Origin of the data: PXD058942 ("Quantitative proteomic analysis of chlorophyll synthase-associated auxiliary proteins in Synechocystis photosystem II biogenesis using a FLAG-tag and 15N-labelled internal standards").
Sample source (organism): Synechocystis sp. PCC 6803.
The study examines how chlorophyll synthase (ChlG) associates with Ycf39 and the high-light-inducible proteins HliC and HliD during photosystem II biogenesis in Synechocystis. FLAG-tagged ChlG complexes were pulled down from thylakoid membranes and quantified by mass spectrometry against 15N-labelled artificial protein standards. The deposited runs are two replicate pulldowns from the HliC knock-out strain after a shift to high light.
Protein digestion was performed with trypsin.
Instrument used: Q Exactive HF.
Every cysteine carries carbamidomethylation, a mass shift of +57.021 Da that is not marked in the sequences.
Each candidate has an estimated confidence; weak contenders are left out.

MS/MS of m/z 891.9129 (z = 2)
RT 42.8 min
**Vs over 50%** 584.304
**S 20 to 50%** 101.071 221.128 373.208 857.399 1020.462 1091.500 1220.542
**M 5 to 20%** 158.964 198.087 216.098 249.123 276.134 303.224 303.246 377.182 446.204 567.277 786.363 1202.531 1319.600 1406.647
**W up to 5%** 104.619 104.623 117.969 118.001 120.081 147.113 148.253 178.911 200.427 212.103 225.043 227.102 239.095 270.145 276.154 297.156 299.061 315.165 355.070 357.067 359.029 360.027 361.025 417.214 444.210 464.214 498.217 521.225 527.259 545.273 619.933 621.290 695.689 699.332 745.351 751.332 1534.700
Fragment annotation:
y1 147.113
y2 276.154
y3 373.208
y5 584.304
y6 699.332
y7 786.363
y8 857.399
y9 1020.462
y10 1091.500
y11 1220.542
y12 1319.600
y13 1406.647
y14 1534.700
b2 249.123
b3 377.182
b4 464.214
y5-NH3 567.277
y11-H2O 1202.531
b4-H2O 446.204
b5-H2O 545.273
b7-H2O 745.351
a2 221.128
int. QS-H2O 198.087
int. PN 212.103
int. QS 216.098
int. PE 227.102
int. FQ 276.134
int. QSV-H2O 297.156
int. QSV 315.165
int. QSVE 444.210
immonium Q 101.071
immonium F 120.081
Likeliest peptide: TFQSVEAYASDPNPEK
Chance of being right: 0.99
PTMs: none; Calculated mass: 1781.8108 Da; Mass error: +0.2 ppm; Intensity explained: 84%; Protein: Small ribosomal subunit protein bS20 (rpsT, P73336); Protein positions: 35-50; Taxon: Synechocystis sp.